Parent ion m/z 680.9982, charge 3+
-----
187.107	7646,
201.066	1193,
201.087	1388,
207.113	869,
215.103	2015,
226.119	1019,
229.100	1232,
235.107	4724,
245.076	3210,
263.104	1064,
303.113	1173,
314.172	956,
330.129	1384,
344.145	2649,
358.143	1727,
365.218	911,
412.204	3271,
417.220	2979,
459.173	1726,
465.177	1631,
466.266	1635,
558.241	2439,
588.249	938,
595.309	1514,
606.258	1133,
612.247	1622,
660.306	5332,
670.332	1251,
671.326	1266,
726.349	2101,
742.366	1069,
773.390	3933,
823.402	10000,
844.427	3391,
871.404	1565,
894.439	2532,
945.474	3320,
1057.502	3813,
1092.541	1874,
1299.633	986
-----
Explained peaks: 365.218 [y3], 466.266 [y4], 595.309 [y5], 726.349 [y6], 823.402 [y7], 412.204 [y7²⁺], 894.439 [y8], 1057.502 [y9], 1299.633 [y11], 215.103 [b2], 330.129 [b3], 459.173 [b4], 558.241 [b5], 671.326 [b6], 742.366 [b7], 871.404 [b8], 187.107 [a2], 201.087 [internal-AE], 207.113 [internal-YA-CO], 229.100 [internal-PM], 235.107 [internal-YA], 245.076 [internal-DE], 314.172 [internal-IAE], 344.145 [internal-VDE], 358.143 [internal-PME], 606.258 [internal-PMETF]
Best hit: DVDEVIAEIYAPMETFAK
Match probability: 99%
Theoretical neutral mass: 2039.9762 Da; Intensity explained: 67%; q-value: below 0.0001; Protein: Adenylylsulfate reductase, alpha subunit (apsA, Q8KE27); Position in protein: 497-514; Species: Chlorobaculum tepidum

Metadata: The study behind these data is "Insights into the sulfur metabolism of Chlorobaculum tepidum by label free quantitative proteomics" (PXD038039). The sample derives from Chlorobaculum tepidum TLS. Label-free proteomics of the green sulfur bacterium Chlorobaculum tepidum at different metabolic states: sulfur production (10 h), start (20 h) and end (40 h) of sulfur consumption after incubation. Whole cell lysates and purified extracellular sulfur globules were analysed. Conditions of this sample: material: whole cell lysate; time: 40 hours post incubation. The sample was digested using trypsin. The fragments were produced by HCD.